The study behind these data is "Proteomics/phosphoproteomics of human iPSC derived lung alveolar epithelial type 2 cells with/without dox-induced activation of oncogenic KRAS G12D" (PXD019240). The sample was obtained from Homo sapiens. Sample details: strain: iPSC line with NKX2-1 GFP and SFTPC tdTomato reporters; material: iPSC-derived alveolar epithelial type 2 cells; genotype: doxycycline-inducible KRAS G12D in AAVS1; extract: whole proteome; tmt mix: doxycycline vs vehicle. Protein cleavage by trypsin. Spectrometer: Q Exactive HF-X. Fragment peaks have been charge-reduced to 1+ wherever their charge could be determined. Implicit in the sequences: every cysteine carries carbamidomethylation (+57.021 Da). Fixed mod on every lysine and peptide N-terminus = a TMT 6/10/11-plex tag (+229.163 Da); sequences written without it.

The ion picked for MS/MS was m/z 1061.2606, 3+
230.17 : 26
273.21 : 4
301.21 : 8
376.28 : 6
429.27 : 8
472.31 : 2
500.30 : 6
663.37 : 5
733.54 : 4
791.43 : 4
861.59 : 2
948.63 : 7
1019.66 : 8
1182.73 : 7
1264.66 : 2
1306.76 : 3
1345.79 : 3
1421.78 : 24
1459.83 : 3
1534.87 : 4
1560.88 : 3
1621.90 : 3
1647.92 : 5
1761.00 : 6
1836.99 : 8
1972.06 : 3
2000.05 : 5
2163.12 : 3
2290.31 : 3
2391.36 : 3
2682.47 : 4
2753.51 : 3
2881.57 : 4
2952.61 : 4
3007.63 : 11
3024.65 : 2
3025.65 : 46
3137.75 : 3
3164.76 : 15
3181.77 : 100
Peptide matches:
* AQAYQTGKDISTNYYASQKK (99%)
Mods: only the fixed ones | Formula: C131[13C]16H233N31[15N]4O42 | Backbone bonds with an ion: 18 of 19 | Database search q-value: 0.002 | From protein: Endoplasmin (HSP90B1, P14625) | Species: Homo sapiens | Neutral mass: 3180.760 Da
Fragment matches:
230.17 : 26 = intact tag
273.21 : 4 = a1
301.21 : 8 = b1
376.28 : 6 = y1
429.27 : 8 = b2
472.31 : 2 = a3
500.30 : 6 = b3
663.37 : 5 = b4
733.54 : 4 = y2
791.43 : 4 = b5
861.59 : 2 = y3
948.63 : 7 = y4
1019.66 : 8 = y5
1182.73 : 7 = y6
1264.66 : 2 = n/a
1306.76 : 3 = b8
1345.79 : 3 = y7
1421.78 : 24 = b9
1459.83 : 3 = y8
1534.87 : 4 = b10
1560.88 : 3 = y9
1621.90 : 3 = b11
1647.92 : 5 = y10
1761.00 : 6 = y11
1836.99 : 8 = b13
1972.06 : 3 = a14
2000.05 : 5 = b14
2163.12 : 3 = b15
2290.31 : 3 = y14
2391.36 : 3 = y15
2682.47 : 4 = y17
2753.51 : 3 = y18
2881.57 : 4 = y19
2952.61 : 4 = n/a
3007.63 : 11 = n/a
3024.65 : 2 = n/a
3025.65 : 46 = n/a
3137.75 : 3 = n/a
3164.76 : 15 = n/a
3181.77 : 100 = precursor